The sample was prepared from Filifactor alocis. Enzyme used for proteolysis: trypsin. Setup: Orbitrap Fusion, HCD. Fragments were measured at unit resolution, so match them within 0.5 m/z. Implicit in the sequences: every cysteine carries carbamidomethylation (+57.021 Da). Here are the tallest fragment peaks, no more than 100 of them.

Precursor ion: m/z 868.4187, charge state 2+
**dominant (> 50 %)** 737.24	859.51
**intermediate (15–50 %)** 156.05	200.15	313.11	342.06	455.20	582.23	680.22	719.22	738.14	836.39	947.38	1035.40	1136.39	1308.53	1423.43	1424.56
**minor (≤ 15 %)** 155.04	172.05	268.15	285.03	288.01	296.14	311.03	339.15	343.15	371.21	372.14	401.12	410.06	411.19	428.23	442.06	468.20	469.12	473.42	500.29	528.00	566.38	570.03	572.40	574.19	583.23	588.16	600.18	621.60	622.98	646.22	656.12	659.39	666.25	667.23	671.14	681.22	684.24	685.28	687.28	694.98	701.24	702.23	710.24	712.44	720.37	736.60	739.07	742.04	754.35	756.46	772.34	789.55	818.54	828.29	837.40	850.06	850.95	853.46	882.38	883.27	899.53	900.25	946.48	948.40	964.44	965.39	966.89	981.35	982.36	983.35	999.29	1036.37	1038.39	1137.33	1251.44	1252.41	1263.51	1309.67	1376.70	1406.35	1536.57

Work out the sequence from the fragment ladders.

A precursor at m/z 868.4187 with charge 2+ means a neutral mass of 1734.823 Da.

y ions in order from the C-terminus, measured from water plus a proton (19.018):
y1 156.05: +137.03 = H
y? 342.06: +186.01 = a gap, perhaps W, or A + D, or E + G, or S + V
y? 455.20: +113.14 = L/I
y? 680.22: +225.02 = a gap, perhaps K/Q + P
y? 737.24: +57.02 = G
y? 836.39: +99.15 = V
y? 964.44: +128.05 = K/Q
y? 1035.40: +70.96 = A
y? 1251.44: +216.04 = a gap, perhaps D + T, or E + S
y? 1308.53: +57.09 = G
y? 1423.43: +114.90 = D
y? 1536.57: +113.14 = L/I
From: last y ion; to: whole peptide (MH+); difference: 199.26 = a gap, perhaps A + K/Q

b ladder from the N-terminus, baseline proton = 1.007:
b2 200.15: +199.14 = a gap, perhaps A + K/Q
b3 313.11: +112.96 = L/I
b4 428.23: +115.12 = D
b6 600.18: +171.95 = a gap, perhaps A + T, or D + G
b7 701.24: +101.06 = T
b8 772.34: +71.10 = A
b9 900.25: +127.91 = K/Q
b10 999.29: +99.04 = V

Between the cleavages of b 600.18 and y 1251.44, by the precursor mass: 114.78 = D

These singly charged ions give only part of the sequence: [gap 199.14]LDGDTA(K/Q)VG[gap 225.02]L[gap 186.01]H. L is written for L/I.

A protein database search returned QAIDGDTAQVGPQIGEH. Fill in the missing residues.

- QA: calculated 199.096, observed 199.14
- PQ: calculated 225.111, observed 225.02
- GE: calculated 186.064, observed 186.01
The whole peptide comes to 1734.817 Da, against 1734.823 measured.

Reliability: 99%
Annotation: y7 (737.24) | precursor-H2O 2+ (859.51) | y8 (836.39) | y6 (680.22) | y3 (342.06) | y7 isotope (738.14) | b2 (200.15) | y14 (1423.43) | y11 or b12-NH3 (1136.39) | y10 (1035.40) | y4 (455.20) | y9-NH3 (947.38) | y1 (156.05) | b3 (313.11) | y14 isotope (1424.56) | y13 (1308.53) | b6-H2O (582.23) | y7-H2O (719.22) | b7-NH3 (684.24) | a2 (172.05) | b10-NH3 (982.36) | y6 isotope (681.22) | b3-NH3 (296.14) | y8 isotope (837.40) | b4-H2O (410.06) | y9 (964.44) | y10 isotope (1036.37) | y9-H2O (946.48) | b8-H2O (754.35) | b8 (772.34) | y13 isotope (1309.67) | y9-NH3 isotope (948.40) | b7-NH3 isotope (685.28) | b10-H2O (981.35) | b5-NH3 (468.20) | b14-H2O (1376.70) | b9-H2O (882.38) | b9 (900.25) | y12 (1251.44) | b4 (428.23) | b10 (999.29) | b10-NH3 isotope (983.35) | b7 (701.24) | y12 isotope (1252.41) | y15 (1536.57) | y7-H2O isotope (720.37) | y14 2+ (712.44) | b11-H2O (1038.39) | b13-H2O (1263.51) | b6 (600.18)